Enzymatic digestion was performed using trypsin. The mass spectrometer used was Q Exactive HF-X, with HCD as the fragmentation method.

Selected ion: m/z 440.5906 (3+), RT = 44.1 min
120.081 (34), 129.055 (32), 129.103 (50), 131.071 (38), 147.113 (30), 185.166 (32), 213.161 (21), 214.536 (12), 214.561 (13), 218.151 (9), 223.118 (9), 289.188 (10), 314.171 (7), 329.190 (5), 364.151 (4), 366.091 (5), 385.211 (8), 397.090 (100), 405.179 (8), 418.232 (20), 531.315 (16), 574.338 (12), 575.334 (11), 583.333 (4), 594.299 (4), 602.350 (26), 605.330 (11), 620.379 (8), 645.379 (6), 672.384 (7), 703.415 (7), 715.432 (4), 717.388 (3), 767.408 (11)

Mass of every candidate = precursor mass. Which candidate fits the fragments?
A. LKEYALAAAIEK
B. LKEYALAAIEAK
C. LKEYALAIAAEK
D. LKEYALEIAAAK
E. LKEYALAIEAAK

E, which is LKEYALAIEAAK. Matching b and y ions: 5 for A, 6 for B, 6 for C, 6 for D and 8 for E.

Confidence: secure
Fragment ions: 129.103 is y1-H2O, 147.113 is y1, 602.350 is y6, 418.232 is y4, 531.315 is y5, 605.330 is b5, 289.188 is y3, 218.151 is y2, 385.211 is internal-AIEA, 314.171 is internal-AIE, 715.432 is y7, 364.151 is internal-EYA